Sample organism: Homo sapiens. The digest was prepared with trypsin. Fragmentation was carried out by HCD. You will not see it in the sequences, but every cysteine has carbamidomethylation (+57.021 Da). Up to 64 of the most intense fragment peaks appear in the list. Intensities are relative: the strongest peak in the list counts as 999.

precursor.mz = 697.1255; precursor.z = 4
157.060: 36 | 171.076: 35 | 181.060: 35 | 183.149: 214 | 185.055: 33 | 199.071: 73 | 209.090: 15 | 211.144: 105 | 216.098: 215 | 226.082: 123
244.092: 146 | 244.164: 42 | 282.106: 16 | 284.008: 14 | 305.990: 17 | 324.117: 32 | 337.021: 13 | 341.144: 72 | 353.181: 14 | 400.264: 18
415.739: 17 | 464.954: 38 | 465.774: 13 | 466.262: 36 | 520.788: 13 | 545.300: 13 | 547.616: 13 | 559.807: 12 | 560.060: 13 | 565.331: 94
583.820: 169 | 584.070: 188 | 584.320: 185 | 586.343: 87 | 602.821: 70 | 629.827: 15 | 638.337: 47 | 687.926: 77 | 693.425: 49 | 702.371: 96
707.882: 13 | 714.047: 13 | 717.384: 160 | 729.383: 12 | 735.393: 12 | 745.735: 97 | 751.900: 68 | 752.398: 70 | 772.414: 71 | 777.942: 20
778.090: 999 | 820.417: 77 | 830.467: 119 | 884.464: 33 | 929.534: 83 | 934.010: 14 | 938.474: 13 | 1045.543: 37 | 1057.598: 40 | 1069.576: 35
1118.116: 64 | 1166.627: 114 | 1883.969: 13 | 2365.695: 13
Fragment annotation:
244.164: y2
400.264: y3
586.343: y4
717.384: y5
830.467: y6
415.739: y6++
929.534: y7
1057.598: y8
820.417: y14++
884.464: y15++
934.010: y16++
1069.576: y19++
1118.116: y20++
745.735: y20+++
1166.627: y21++
778.090: y21+++
244.092: b2
341.144: b3
520.788: y8-NH3++
226.082: b2-H2O
324.117: b3-NH3
216.098: a2
183.149: int(PI-CO)
211.144: int(PI)
353.181: int(PPSA)
466.262: int(PPSAL)
565.331: int(PPSALV)
Sequence: NEPIPPSALVKPNANDAQVLMWRPK - 0.99
Modifications: none
Chemical formula: C125H201N35O35S
Explained intensity: 65%
Source protein: Protein FAM78A (FAM78A, Q5JUQ0)
Organism: Homo sapiens
Neutral mass: 2784.473 Da
Residues the ladder does not order: N1-E2, S7-L9, P12-A17, P24-K25